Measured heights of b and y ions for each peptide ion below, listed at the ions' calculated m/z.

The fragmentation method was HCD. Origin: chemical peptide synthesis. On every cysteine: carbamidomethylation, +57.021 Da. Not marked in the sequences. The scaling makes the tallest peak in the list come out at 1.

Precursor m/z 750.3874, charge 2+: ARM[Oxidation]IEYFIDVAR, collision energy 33
175.119 | 0.61 y(1);
228.146 | 0.12 b(2);
246.156 | 0.07 y(2);
345.224 | 1.00 y(3);
460.251 | 0.08 y(4);
617.308 | 0.08 b(5);
720.404 | 0.17 y(6);
883.467 | 0.38 y(7);
927.439 | 0.06 b(7);
1012.510 | 0.27 y(8);
1125.594 | 0.20 y(9);
1155.550 | 0.28 b(9)

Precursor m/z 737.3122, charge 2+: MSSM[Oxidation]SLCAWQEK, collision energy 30
147.113 | 0.16 y(1);
219.080 | 0.21 b(2);
276.155 | 0.22 y(2);
306.112 | 0.06 b(3);
404.214 | 0.30 y(3);
453.147 | 0.03 b(4);
584.760 | 0.03 y(9)(2+);
590.293 | 0.48 y(4);
661.330 | 0.44 y(5);
821.361 | 0.98 y(6);
934.445 | 0.43 y(7);
1021.477 | 1.00 y(8);
1168.513 | 0.19 y(9);
1255.545 | 0.13 y(10);
1342.577 | 0.12 y(11)

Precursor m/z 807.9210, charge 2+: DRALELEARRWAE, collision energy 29
148.060 | 0.04 y(1);
272.135 | 0.05 b(2);
343.172 | 0.02 b(3);
456.257 | 0.01 b(4);
561.278 | 0.09 y(4);
585.299 | 0.07 b(5);
605.836 | 0.09 b(10)(2+);
672.357 | 0.02 y(11)(2+);
698.383 | 0.02 b(6);
698.876 | 0.02 b(11)(2+);
717.379 | 0.02 y(5);
734.394 | 0.42 b(12)(2+);
750.408 | 1.00 y(12)(2+);
788.416 | 0.10 y(6);
827.426 | 0.10 b(7);
1030.543 | 0.05 y(8);
1054.564 | 0.02 b(9)

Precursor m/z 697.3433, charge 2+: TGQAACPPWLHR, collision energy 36
159.076 | 0.10 b(2);
175.119 | 0.20 y(1);
287.135 | 0.26 b(3);
312.178 | 0.09 y(2);
358.172 | 0.12 b(4);
403.227 | 0.05 y(6)(2+);
425.262 | 0.04 y(3);
708.394 | 0.17 y(5);
805.447 | 1.00 y(6);
965.477 | 0.45 y(7);
1036.515 | 0.35 y(8);
1107.552 | 0.33 y(9)

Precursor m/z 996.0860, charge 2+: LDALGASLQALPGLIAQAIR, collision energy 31
175.119 | 0.05 y(1);
229.118 | 0.08 b(2);
288.203 | 0.01 y(2);
300.155 | 0.15 b(3);
359.240 | 0.03 y(3);
413.239 | 0.01 b(4);
487.299 | 0.01 y(4);
541.298 | 0.03 b(6);
558.336 | 0.06 y(5);
628.330 | 0.04 b(7);
671.420 | 0.04 y(6);
741.414 | 0.01 b(8);
841.525 | 0.03 y(8);
846.512 | 0.01 y(17)(2+);
869.473 | 0.02 b(9);
938.578 | 1.00 y(9);
940.510 | 0.04 b(10);
1051.662 | 0.27 y(10);
1122.699 | 0.35 y(11);
1250.758 | 0.33 y(12);
1363.842 | 0.14 y(13);
1433.836 | 0.01 b(15);
1450.874 | 0.21 y(14);
1521.911 | 0.04 y(15);
1578.933 | 0.11 y(16)